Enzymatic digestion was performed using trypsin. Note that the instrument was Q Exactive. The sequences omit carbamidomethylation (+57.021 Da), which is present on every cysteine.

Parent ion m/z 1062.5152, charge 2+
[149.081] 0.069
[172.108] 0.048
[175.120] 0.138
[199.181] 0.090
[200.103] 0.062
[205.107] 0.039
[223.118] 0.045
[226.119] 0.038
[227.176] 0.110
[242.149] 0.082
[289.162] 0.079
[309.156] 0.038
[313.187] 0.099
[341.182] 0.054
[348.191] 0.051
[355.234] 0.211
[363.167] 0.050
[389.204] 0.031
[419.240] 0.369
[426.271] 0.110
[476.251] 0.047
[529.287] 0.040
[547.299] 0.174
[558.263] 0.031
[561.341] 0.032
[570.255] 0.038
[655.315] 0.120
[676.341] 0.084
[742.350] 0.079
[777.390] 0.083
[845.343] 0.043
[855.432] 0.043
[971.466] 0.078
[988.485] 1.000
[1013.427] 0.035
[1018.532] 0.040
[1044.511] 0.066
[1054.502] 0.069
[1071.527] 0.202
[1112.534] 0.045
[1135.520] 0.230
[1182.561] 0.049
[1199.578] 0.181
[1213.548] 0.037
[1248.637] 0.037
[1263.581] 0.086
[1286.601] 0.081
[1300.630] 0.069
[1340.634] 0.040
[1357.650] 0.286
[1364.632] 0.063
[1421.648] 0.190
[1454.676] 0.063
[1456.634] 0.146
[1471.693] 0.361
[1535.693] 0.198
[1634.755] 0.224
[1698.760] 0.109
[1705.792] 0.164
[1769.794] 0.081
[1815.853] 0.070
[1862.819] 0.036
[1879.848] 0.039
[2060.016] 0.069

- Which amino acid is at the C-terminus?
  R = arginine.

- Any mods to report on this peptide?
  Yes, it is modified: oxidation on M10.

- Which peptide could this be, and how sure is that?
  1. ILQAYNGTQM[Oxidation]PNTEQPFR (prob. 99%)

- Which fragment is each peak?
  internal QA-CO (172.108); y1 (175.120); a2 (199.181); internal QA (200.103); internal QP (226.119); b2 (227.176); internal LQ (242.149); internal LQA (313.187); b3 (355.234); internal QAY (363.167); y3 (419.240); b4 (426.271); internal LQAY (476.251); y4-H2O (529.287); y4 (547.299); internal PNTEQ (570.255); y5 (676.341); y6 (777.390); y8-NH3 (971.466); y8 (988.485); y9-CH4SO (1071.527); y9 (1135.520); y10-CH4SO (1199.578); y10 (1263.581); y11-CH4SO (1300.630); y12-CH4SO (1357.650); y11 (1364.632); y12 (1421.648); y13-CH4SO (1471.693); y13 (1535.693); y14-CH4SO (1634.755); y14 (1698.760); b15 (1705.792); y15 (1769.794); y16-H2O (1879.848)

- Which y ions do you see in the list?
  y1, y3, y4, y5, y6, y8, y9, y10, y11, y12, y13, y14 and y15.

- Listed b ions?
  b2, b3, b4 and b15.

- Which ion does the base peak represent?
  What appears at m/z 988.485 is y8, namely the last 8 residues (PNTEQPFR), charge 1+.